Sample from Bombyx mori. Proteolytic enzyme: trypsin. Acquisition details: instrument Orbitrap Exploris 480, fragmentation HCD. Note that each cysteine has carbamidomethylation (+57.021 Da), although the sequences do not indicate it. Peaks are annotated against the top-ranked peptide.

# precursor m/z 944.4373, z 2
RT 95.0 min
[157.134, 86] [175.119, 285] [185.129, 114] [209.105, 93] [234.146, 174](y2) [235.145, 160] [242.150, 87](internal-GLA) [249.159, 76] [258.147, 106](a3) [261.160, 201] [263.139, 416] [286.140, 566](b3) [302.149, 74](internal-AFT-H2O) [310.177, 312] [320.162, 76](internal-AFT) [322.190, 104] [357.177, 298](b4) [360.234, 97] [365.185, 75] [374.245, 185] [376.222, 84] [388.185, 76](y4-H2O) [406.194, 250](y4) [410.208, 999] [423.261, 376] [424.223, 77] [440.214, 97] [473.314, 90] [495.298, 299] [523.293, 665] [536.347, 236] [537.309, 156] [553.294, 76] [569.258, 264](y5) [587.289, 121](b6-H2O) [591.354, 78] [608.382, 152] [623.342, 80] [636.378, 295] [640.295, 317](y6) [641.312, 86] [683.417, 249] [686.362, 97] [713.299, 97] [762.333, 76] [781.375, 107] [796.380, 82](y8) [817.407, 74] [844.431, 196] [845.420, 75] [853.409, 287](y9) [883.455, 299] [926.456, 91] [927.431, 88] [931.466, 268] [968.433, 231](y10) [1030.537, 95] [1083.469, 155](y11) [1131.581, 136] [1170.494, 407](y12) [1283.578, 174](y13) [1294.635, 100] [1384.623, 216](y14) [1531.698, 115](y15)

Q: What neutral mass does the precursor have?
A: 1886.860 Da, found by subtracting 1.00728 from the m/z and multiplying the difference by 2.

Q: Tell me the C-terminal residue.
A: Lysine, i.e. K.

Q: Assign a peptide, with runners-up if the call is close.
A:
1. DGLAFTLSDN(+0.98)GGVAYGDSK, probability 0.99

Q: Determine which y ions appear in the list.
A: y2, y4, y5, y6, y8, y9, y10, y11, y12, y13, y14 and y15.

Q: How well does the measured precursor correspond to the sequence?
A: The expected m/z is 944.4340, making the error +3.5 ppm.

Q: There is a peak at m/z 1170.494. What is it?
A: The peak at m/z 1170.494 is assigned to y12, which represents the last 12 residues (SDNGGVAYGDSK), charge 1+.